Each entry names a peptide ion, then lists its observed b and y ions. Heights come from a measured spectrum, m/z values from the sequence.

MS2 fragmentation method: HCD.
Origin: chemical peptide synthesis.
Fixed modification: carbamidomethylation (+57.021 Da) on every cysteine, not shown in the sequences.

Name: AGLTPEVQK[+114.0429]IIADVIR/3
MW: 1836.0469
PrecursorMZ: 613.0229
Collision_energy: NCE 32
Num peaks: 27
129.066 2 b2
175.119 6 y1
242.150 17 b3
288.203 3 y2
343.198 26 b4
343.713 1 y6^2
387.271 14 y3
502.298 18 y4
519.783 2 b9^2
521.324 6 y8^2
573.336 58 y5
585.354 3 y9^2
634.888 9 y10^2
668.361 3 b7
686.420 60 y6
699.409 2 y11^2
747.936 100 y12^2
796.420 3 b8
798.459 22 y13^2
799.504 29 y7
883.512 2 y15^2
1038.558 4 b9
1041.641 12 y8
1151.642 3 b10
1169.700 10 y9
1268.769 5 y10
1397.811 1 y11

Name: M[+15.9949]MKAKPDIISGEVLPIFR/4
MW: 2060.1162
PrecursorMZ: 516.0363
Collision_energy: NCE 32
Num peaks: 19
175.119 5 y1
266.666 26 y4^2
279.083 5 b2
322.187 7 y2
323.208 3 y5^2
435.271 8 y3
478.215 2 b4
522.783 3 b9^2
532.324 100 y4
566.299 4 b10^2
594.809 5 b11^2
606.310 2 b5
645.408 3 y5
659.331 37 b12^2
708.865 13 b13^2
744.477 1 y6
931.474 2 b8
1044.558 2 b9
1317.654 2 b12

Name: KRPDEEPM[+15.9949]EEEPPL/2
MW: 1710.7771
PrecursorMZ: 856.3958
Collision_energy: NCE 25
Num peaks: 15
229.155 12 y2
285.203 4 b2
326.207 100 y3
455.250 2 y4
497.283 5 b4
626.326 2 b5
629.274 2 b10^2
693.796 10 b11^2
742.322 20 b12^2
755.368 7 b6
790.849 4 b13^2
957.423 3 y8
1128.499 1 b9
1257.542 2 b10
1386.584 12 b11

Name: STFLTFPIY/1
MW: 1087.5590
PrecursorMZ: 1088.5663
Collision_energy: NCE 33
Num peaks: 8
189.087 3 b2
295.165 16 y2
336.155 34 b3
392.218 100 y3
449.239 17 b4
539.286 37 y4
550.287 19 b5
697.356 5 b6

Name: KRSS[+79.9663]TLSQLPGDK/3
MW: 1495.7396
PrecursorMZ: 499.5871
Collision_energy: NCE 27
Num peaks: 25
147.113 7 y1
208.611 6 y4^2
262.140 4 y2
265.153 2 y5^2
285.203 1 b2
319.161 6 y3
320.644 7 b5^2
329.182 5 y6^2
372.698 5 y7^2
377.186 20 b6^2
416.214 100 y4
420.702 10 b7^2
484.732 22 b8^2
529.298 32 y5
539.234 1 b4
541.274 19 b9^2
618.311 1 b11^2
657.357 18 y6
675.824 5 b12^2
684.830 2 y12^2
744.389 51 y7
753.365 8 b6
857.473 9 y8
968.456 5 b8
1081.540 3 b9

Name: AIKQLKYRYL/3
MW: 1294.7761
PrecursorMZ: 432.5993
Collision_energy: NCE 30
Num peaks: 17
132.102 2 y1
185.128 6 b2
295.165 2 y2
313.223 1 b3
371.716 2 y5^2
423.266 1 b7^2
428.258 1 y6^2
441.282 6 b4
451.266 5 y3
492.287 9 y7^2
554.366 2 b5
556.335 100 y8^2
612.877 22 y9^2
614.330 38 y4
742.425 18 y5
855.509 21 y6
983.567 13 y7

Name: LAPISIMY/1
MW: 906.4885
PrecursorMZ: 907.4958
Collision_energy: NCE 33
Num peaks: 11
182.081 7 y1
185.128 18 b2
282.181 100 b3
313.122 69 y2
395.265 30 b4
482.297 52 b5
513.238 10 y4
595.381 16 b6
723.375 71 y6
726.422 8 b7
794.412 4 y7

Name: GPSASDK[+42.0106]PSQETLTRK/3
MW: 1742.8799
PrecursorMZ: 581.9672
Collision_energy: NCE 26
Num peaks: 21
155.081 16 b2
242.114 10 b3
309.700 2 y5^2
313.151 5 b4
400.183 2 b5
404.262 2 y3
515.210 2 b6
517.346 3 y4
530.293 13 y9^2
563.754 1 b11^2
615.346 22 y10^2
618.393 8 y5
672.859 16 y11^2
685.315 4 b7
716.376 66 y12^2
747.436 7 y6
751.894 41 y13^2
795.410 100 y14^2
875.495 2 y7
962.527 2 y8
1059.579 11 y9

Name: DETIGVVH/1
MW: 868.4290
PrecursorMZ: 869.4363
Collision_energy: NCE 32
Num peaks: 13
156.077 100 y1
245.077 25 b2
255.145 75 y2
346.124 39 b3
354.214 8 y3
411.235 31 y4
459.209 5 b4
516.230 40 b5
524.319 8 y5
615.298 13 b6
625.367 5 y6
714.367 2 b7
754.409 2 y7

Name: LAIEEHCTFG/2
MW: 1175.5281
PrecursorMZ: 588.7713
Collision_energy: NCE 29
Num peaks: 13
185.128 100 b2
223.108 39 y2
298.213 14 b3
477.721 11 b8^2
484.186 7 y4
496.711 13 y8^2
621.245 18 y5
750.288 14 y6
853.387 6 b7
879.330 46 y7
954.435 34 b8
992.414 61 y8
1063.451 30 y9

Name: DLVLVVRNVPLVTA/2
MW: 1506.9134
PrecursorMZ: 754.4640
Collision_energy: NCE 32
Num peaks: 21
191.103 60 y2
229.118 47 b2
290.171 12 y3
328.187 47 b3
441.271 20 b4
455.279 6 b8^2
500.308 31 y5
504.814 16 b9^2
540.339 10 b5
553.340 7 b10^2
609.882 3 b11^2
639.408 2 b6
795.509 8 b7
869.520 8 y8
909.552 30 b8
968.589 17 y9
1008.620 100 b9
1067.657 16 y10
1180.741 17 y11
1218.757 63 b11
1317.825 38 b12